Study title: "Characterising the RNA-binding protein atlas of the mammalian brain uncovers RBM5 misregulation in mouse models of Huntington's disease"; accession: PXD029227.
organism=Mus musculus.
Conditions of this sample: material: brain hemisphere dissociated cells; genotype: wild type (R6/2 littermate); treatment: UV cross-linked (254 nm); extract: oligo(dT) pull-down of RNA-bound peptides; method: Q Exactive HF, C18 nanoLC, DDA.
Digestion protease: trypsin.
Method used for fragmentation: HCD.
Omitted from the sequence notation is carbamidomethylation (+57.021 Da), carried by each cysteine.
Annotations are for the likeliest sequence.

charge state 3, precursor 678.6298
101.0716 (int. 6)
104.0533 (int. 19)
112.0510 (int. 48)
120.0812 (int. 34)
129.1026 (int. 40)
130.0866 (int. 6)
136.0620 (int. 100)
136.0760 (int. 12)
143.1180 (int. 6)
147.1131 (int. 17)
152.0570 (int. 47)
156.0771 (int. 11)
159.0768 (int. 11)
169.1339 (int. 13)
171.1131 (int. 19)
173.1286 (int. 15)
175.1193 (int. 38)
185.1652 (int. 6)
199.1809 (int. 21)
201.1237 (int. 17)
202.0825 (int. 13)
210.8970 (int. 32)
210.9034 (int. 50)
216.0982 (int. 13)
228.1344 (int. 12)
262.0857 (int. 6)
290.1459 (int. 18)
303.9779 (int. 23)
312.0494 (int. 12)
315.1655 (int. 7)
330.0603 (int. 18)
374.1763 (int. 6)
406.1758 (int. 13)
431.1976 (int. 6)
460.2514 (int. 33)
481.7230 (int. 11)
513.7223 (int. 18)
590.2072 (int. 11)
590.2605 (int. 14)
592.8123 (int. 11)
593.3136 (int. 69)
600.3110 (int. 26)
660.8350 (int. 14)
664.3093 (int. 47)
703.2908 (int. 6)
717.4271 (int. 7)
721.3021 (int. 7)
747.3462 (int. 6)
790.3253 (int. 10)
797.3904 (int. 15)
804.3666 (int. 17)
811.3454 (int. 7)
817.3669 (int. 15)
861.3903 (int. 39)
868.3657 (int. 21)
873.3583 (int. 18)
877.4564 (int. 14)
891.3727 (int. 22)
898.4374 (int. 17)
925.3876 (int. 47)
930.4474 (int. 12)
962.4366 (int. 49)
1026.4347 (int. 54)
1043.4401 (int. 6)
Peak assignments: 175.1193 -> y1 +R, 290.1459 -> y2 +D, 460.2514 -> y4 +GL, 664.3093 -> y6 +GM(ox), 811.3454 -> y7 +M(ox), 406.1758 -> y7++, 868.3657 -> y8 +G, 925.3876 -> y9 +G, 1026.4347 -> y10 +T, 513.7223 -> y10++, 171.1131 -> b2 +LG, 228.1344 -> b3 +G, 315.1655 -> b4 +S, 590.2605 -> b7 +MSG, 721.3021 -> b8 +M, 600.3110 -> y6-CH4SO, 747.3462 -> y7-CH4SO, 374.1763 -> y7-CH4SO++, 804.3666 -> y8-CH4SO, 861.3903 -> y9-CH4SO, 962.4366 -> y10-CH4SO, 481.7230 -> y10-CH4SO++, 703.2908 -> b8-H2O, 790.3253 -> b9-H2O, 891.3727 -> b10-H2O, 143.1180 -> a2, 202.0825 -> GGS internal, 216.0982 -> TGG internal, 262.0857 -> GGM(ox) internal, 104.0533 -> immonium M
Peptide candidates:
#1 LGGSMSGMSTVTGGM(ox)GM(ox)GLDR (99%)
Modified residues: oxidation on M15 and oxidation on M17
Calculated mass: 2032.8686 Da
Intensity explained: 44%
Backbone bonds with an ion: 13 of 20
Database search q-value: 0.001
Protein's organism: Mus musculus